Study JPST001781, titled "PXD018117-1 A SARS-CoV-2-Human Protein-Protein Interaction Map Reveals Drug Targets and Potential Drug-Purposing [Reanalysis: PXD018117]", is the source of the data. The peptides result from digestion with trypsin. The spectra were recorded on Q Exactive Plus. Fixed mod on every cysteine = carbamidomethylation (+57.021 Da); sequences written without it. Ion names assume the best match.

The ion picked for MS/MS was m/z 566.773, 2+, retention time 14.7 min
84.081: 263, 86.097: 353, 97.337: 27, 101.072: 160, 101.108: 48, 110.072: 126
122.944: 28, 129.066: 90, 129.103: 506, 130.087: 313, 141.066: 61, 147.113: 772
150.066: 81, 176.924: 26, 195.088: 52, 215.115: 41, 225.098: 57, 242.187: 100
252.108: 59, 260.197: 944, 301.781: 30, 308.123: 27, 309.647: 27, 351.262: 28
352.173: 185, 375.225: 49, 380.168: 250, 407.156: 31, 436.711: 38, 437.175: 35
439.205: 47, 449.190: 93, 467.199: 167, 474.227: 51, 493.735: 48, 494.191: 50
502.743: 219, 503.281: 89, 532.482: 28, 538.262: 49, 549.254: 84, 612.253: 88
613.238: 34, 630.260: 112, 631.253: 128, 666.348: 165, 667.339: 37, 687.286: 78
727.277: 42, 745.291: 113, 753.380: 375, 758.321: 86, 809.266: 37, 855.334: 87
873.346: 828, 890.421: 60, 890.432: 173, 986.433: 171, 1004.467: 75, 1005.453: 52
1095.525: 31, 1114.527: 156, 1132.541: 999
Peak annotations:
| m/z | ion |
|---|---|
| 147.113 | y1 +K |
| 260.197 | y2 +L |
| 375.225 | y3 +D |
| 503.281 | y5 +GA |
| 666.348 | y6 +Y |
| 753.380 | y7 +S |
| 890.432 | y8 +H |
| 474.227 | y9^2 +G |
| 1004.467 | y10 +G |
| 502.743 | y10^2 |
| 538.262 | y11^2 +A |
| 129.066 | b2 +GA |
| 380.168 | b5 +GGH |
| 467.199 | b6 +S |
| 630.260 | b7 +Y |
| 687.286 | b8 +G |
| 758.321 | b9 +A |
| 873.346 | b10 +D |
| 437.175 | b10^2 |
| 986.433 | b11 +L |
| 129.103 | y1-H2O |
| 130.087 | y1-NH3 |
| 242.187 | y2-H2O |
| 436.711 | y8-H2O^2 |
| 493.735 | y10-H2O^2 |
| 225.098 | b4-H2O |
| 449.190 | b6-H2O |
| 612.253 | b7-H2O |
| 855.334 | b10-H2O |
| 101.072 | a2 |
| 352.173 | a5 |
| 439.205 | a6 |
| 1132.541 | precursor |
| 195.088 | internal-GH |
| 252.108 | internal-GGH |
| 308.123 | internal-SYG |
| 407.156 | internal-YGAD |
| 84.081 | imm. K-NH3 |
| 86.097 | imm. L/I |
| 101.108 | imm. K |
| 110.072 | imm. H |
Best match: GAGGHSYGADLK
Probability: 99%
Next best: none in contention
Modified residues: none | Molecular formula: C48H73N15O17 | Order not fixed by the main ion series: none